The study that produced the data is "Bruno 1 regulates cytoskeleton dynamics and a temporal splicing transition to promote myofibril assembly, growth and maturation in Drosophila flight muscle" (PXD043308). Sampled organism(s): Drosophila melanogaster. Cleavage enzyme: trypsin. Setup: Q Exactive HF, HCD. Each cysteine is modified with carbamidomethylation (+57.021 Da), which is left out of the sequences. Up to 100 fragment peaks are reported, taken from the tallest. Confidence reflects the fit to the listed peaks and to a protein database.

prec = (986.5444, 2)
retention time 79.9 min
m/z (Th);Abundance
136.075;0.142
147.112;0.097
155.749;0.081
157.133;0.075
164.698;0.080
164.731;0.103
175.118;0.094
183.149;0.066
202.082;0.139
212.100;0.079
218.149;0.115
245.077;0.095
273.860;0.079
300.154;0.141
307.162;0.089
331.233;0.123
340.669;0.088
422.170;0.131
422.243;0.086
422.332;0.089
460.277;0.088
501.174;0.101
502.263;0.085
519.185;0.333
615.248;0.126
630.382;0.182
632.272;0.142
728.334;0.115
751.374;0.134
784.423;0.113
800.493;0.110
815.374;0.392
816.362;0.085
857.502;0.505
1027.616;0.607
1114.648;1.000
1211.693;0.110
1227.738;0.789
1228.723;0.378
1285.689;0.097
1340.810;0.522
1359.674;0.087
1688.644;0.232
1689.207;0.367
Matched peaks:
147.11: y1
218.15: y2
331.23: y3
460.28: y4
630.38: y6
800.49: y8
857.50: y9
1027.62: y11
1114.65: y12
1227.74: y13
1340.81: y14
519.19: b5
632.27: b6
501.17: b5-H2O
615.25: b6-NH3
728.33: b7-NH3
202.08: internal NS
300.15: internal GLE
Peptide call: MANSDILLSGLGGLGLEIAK
Assignment confidence: 99%
Modified residues: none | Mass error: +1.6 ppm | Intensity explained: 60% | Source protein: E1 ubiquitin-activating enzyme (Uba1, Q8T0L3) | Measured neutral mass: 1971.074 Da | Order taken from the database: M1-D5, G10-L11, G13-L14, G15-L16